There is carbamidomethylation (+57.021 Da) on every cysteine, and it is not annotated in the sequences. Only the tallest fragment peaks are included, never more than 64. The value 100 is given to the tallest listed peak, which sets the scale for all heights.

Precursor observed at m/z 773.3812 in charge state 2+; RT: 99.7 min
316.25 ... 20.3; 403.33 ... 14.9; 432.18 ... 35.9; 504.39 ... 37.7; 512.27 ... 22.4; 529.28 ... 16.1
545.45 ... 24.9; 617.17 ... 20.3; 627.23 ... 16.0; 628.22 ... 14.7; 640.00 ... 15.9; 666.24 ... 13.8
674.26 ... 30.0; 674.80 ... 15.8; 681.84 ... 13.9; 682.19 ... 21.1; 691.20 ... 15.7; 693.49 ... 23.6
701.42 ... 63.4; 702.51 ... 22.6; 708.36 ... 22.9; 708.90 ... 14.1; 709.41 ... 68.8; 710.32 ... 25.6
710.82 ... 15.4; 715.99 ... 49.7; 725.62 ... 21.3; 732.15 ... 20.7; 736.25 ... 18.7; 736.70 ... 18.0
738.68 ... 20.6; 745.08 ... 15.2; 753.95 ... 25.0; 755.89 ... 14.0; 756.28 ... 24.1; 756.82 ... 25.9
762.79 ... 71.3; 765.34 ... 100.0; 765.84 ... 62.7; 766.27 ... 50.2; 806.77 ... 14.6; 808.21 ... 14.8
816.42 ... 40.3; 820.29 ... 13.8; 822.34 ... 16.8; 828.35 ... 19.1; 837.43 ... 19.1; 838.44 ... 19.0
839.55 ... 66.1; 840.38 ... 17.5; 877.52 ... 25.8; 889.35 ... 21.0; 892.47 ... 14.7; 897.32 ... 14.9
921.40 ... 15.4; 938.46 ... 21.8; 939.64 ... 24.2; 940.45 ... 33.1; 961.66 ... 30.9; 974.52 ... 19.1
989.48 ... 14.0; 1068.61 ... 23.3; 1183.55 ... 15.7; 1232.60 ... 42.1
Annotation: 316.25 -> b3 | 512.27 -> y4 | 708.36 -> y6 | 709.41 -> b6 | 710.32 -> b6 13C | 765.34 -> p-NH3 2+ | 820.29 -> b7-H2O or y7-NH3 | 837.43 -> y7 | 938.46 -> y8
Putative peptide: ALMYETEPVFFAK - 0.90
PTMs: none | Cleavages seen: 5 of 12 | Protein: Autophagy-related protein 9 (AB1Y20_001458, A0AB34KAX9) | Residues the ladder does not order: A1-M3, Y4-E5, P8-V9, F10-K13

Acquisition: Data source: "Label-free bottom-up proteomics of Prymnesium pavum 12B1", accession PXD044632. The analysed material came from Prymnesium parvum. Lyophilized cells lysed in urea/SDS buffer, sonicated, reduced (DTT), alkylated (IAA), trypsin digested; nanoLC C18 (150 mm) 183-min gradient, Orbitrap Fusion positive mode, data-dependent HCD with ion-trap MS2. Sample conditions: strain: 12B1; material: lyophilized cell pellet; extract: tryptic peptides (urea/SDS lysate). Digestion of the proteins employed trypsin. MS/MS on Orbitrap Fusion, fragmentation by CID. Fragment masses are of low resolution, good to about 0.5 m/z.